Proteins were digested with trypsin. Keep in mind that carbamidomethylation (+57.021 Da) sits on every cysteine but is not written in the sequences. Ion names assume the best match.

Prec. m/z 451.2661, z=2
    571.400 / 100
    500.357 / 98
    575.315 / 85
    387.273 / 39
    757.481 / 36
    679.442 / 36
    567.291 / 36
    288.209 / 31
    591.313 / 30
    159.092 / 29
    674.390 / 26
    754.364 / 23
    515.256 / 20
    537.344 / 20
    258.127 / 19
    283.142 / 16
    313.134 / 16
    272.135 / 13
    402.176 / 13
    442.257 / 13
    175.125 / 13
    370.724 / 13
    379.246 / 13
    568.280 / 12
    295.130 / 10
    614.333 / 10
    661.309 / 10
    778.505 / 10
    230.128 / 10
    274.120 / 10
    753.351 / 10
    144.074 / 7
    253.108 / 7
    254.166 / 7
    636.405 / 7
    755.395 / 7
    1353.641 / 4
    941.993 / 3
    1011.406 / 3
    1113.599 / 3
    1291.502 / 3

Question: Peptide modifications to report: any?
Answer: The answer is no.

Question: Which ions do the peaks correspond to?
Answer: y1 at 175.125, y2 at 288.209, y3 at 387.273, y4 at 500.357, y5 at 571.400, y6 at 757.481, y6(2+) at 379.246, b4 at 402.176, b5 at 515.256, b6 at 614.333, y6-NH3(2+) at 370.724, b3-H2O at 313.134, precursor-H2O(2+) at 442.257, internal WA-CO at 230.128, internal WA at 258.127, internal SW at 274.120, imm(W) at 159.092

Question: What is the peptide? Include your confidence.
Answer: GSWALVLR
Probability correct: 99%

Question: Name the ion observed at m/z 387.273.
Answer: For m/z 387.273, the assignment is y3: the last 3 residues (VLR), charge 1+.

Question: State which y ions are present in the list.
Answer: y1, y2, y3, y4, y5 and y6.

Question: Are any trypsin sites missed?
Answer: None were missed.